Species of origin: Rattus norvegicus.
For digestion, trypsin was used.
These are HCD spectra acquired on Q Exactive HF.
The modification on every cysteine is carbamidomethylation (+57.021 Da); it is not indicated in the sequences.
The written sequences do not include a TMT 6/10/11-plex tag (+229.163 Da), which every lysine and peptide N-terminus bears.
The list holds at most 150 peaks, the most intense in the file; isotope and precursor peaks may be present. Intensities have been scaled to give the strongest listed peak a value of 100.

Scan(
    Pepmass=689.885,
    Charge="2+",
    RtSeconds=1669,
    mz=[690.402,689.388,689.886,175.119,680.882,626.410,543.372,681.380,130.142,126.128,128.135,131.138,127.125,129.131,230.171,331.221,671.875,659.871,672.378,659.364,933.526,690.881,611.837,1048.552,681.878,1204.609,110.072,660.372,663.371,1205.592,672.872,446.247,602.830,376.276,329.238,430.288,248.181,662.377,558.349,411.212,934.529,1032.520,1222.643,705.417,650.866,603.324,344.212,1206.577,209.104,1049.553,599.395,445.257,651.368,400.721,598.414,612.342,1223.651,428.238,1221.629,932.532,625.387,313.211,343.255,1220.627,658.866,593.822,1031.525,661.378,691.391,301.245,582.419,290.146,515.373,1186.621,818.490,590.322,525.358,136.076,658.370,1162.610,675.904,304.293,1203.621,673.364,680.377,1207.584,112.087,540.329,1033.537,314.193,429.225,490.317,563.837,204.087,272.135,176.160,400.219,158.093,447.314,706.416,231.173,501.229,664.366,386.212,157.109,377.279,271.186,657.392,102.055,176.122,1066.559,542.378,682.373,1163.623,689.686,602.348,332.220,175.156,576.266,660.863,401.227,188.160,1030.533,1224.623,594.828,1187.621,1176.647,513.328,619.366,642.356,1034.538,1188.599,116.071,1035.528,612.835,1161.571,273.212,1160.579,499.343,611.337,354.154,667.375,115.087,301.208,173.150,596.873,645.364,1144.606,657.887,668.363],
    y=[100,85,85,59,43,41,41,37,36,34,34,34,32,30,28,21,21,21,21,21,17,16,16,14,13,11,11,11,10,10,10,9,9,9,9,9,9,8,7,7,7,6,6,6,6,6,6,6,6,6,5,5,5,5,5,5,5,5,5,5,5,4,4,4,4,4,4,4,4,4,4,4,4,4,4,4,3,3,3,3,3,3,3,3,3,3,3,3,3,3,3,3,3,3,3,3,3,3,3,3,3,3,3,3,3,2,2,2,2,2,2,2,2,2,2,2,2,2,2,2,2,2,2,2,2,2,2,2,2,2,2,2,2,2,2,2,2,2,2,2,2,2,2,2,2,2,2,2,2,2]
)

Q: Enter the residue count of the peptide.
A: It contains 9 residues.

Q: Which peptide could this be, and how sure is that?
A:
  NTLFLDDRR 99%

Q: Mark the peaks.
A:
| m/z | ion |
|---|---|
| 112.09 | imm R-NH3 |
| 126.13 | tag reporter |
| 127.13 | tag reporter |
| 128.14 | tag reporter |
| 129.13 | tag reporter |
| 130.14 | tag reporter |
| 131.14 | tag reporter |
| 157.11 | y1-H2O |
| 158.09 | y1-NH3 |
| 175.12 | y1 |
| 176.12 | y1 M+1 |
| 230.17 | tag ion |
| 231.17 | tag ion M+1 |
| 272.14 | y4-H2O++ |
| 313.21 | y2-H2O |
| 314.19 | y2-NH3 |
| 331.22 | y2 |
| 344.21 | b1 |
| 411.21 | y6++ |
| 428.24 | b2-NH3 |
| 429.23 | y3-NH3 |
| 445.26 | b2 |
| 446.25 | y3 |
| 540.33 | b3-H2O |
| 558.35 | b3 |
| 593.82 | b8-H2O++ |
| 602.83 | b8++ |
| 680.88 | precursor-H2O++ |
| 681.38 | precursor-H2O++ M+1 |
| 681.88 | precursor-H2O++ M+2 |
| 689.89 | precursor++ |
| 705.42 | b4 |
| 706.42 | b4 M+1 |
| 818.49 | b5 |
| 933.53 | b6 |
| 934.53 | b6 M+1 |
| 1030.53 | b7-H2O |
| 1031.53 | b7-NH3 |
| 1048.55 | b7 |
| 1049.55 | b7 M+1 |

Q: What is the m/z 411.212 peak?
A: The peak at m/z 411.212 is assigned to y6++, which represents the last 6 residues (FLDDRR), charge 2+.

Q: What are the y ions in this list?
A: y1, y2, y3 and y6.

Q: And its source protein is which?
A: Acid ceramidase (Asah1, Q6P7S1), residues 325 to 333.